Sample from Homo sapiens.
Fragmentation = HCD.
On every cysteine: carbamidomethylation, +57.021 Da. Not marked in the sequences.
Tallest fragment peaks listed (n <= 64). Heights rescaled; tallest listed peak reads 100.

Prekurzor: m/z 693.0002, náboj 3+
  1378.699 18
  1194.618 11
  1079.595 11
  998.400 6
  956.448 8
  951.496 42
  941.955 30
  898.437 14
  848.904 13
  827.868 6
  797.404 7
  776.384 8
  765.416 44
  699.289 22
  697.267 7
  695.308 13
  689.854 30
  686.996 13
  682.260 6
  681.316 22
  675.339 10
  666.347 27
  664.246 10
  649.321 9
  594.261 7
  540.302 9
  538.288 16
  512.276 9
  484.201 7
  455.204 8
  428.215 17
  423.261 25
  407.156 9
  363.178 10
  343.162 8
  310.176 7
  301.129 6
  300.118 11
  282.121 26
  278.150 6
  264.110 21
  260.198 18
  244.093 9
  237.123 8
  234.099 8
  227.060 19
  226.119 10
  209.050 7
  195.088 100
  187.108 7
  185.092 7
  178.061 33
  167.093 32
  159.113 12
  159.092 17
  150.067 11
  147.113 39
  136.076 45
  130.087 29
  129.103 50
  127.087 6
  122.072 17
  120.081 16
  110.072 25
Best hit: HSVCTNPSDKWVQDYIK - secure, 99%
Calculated monoisotopic mass: 2075.9735 Da
Organism: Homo sapiens
Measured neutral mass: 2075.979 Da
Stretches of unproven order: H1-C4, T5-N6, P7-S8
Ion assignments:
147.113  y1
260.198  y2
423.261  y3
538.288  y4
666.347  y5
765.416  y6
951.496  y7
1079.595  y8
540.302  y8++
1194.618  y9
1378.699  y11
689.854  y11++
797.404  y13++
484.201  b4
699.289  b6
998.400  b9
827.868  b14++
129.103  y1-H2O
130.087  y1-NH3
649.321  y5-NH3
682.260  b6-NH3
686.996  prec-H2O+++
159.113  internal SV-CO
185.092  internal PS
187.108  internal SV
244.093  internal QD
300.118  internal PSD
343.162  internal VQD
407.156  internal QDY
428.215  internal PSDK
110.072  imm. H
136.076  imm. Y
159.092  imm. W